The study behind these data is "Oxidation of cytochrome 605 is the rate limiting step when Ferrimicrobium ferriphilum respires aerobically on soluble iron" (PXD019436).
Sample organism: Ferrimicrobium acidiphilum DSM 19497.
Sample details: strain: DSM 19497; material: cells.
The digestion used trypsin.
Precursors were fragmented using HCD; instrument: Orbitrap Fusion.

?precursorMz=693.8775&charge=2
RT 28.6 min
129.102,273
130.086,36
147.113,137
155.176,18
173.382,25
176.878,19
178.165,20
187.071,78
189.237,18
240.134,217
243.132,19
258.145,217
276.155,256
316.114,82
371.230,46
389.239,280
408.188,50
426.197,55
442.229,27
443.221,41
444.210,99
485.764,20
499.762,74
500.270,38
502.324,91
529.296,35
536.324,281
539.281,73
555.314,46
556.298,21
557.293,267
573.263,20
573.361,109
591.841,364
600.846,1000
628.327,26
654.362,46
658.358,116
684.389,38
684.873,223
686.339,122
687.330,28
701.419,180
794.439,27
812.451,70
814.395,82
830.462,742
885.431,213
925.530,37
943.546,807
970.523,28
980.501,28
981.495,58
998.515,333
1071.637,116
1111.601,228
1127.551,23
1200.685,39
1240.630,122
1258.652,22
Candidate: ADEKIEQAIIEK
Confidence: secure
Could also be: none in contention
Modifications: none
Formula: C60H103N15O22
Explained intensity: 91%
Bonds covered: 11 of 11
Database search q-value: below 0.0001
Protein: Elongation factor P (efp, A0A0D8FR86)
Location: 59-70
Residues the ladder does not order: none
Annotated peaks: 147.113 (y1 +K), 276.155 (y2 +E), 389.239 (y3 +I), 502.324 (y4 +I), 573.361 (y5 +A), 701.419 (y6 +Q), 830.462 (y7 +E), 943.546 (y8 +I), 1071.637 (y9 +K), 536.324 (y9(2+)), 1200.685 (y10 +E), 600.846 (y10(2+)), 658.358 (y11(2+) +D), 187.071 (b2 +AD), 316.114 (b3 +E), 444.210 (b4 +K), 557.293 (b5 +I), 686.339 (b6 +E), 814.395 (b7 +Q), 885.431 (b8 +A), 443.221 (b8(2+)), 998.515 (b9 +I), 499.762 (b9(2+)), 1111.601 (b10 +I), 556.298 (b10(2+)), 129.102 (y1-H2O), 130.086 (y1-NH3), 258.145 (y2-H2O), 371.230 (y3-H2O), 684.389 (y6-NH3), 812.451 (y7-H2O), 925.530 (y8-H2O), 591.841 (y10-H2O(2+)), 426.197 (b4-H2O), 539.281 (b5-H2O), 980.501 (b9-H2O), 981.495 (b9-NH3), 529.296 (a5), 970.523 (a9), 684.873 (p-H2O(2+)), 243.132 (IE internal), 442.229 (IEQA internal), 500.270 (EKIE internal)